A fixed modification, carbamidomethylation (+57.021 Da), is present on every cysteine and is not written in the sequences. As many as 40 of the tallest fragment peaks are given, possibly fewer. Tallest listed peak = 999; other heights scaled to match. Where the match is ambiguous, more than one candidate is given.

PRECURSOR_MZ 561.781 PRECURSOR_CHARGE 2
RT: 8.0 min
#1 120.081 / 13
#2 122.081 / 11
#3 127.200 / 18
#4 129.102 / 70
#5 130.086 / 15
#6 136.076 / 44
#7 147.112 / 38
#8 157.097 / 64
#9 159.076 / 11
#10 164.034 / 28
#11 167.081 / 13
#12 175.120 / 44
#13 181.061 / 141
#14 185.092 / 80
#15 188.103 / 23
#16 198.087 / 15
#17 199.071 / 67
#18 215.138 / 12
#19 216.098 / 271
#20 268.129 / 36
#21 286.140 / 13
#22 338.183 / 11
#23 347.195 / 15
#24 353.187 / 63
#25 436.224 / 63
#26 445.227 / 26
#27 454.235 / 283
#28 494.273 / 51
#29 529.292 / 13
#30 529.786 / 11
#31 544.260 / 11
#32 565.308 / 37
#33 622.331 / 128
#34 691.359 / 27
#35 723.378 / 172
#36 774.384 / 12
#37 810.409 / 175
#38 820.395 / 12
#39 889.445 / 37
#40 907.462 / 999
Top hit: SQPSTGAGVYR (0.99)
Explained intensity: 86% | Backbone bonds with an ion: 8 of 10 | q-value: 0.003 | Specificity: one end was not made by the enzyme | Order taken from the database: S1-Q2, G8-V9
Assignments:
| m/z | ion |
|---|---|
| 129.10 | internal GV-28 |
| 136.08 | immonium Y |
| 157.10 | internal GV |
| 159.08 | internal TG |
| 167.08 | internal PS-18 |
| 175.12 | y1 |
| 185.09 | internal PS |
| 188.10 | a2 |
| 198.09 | b2-18 |
| 199.07 | b2-17 |
| 216.10 | b2 |
| 268.13 | internal PST-18 |
| 286.14 | internal PST |
| 338.18 | y2 |
| 353.19 | y7-18^2 |
| 445.23 | y9-18^2 |
| 454.24 | y9^2 |
| 494.27 | y4 |
| 565.31 | y5 |
| 622.33 | y6 |
| 723.38 | y7 |
| 810.41 | y8 |
| 889.45 | y9-18 |
| 907.46 | y9 |

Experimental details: The protease used was trypsin. The peptide ions were fragmented by HCD.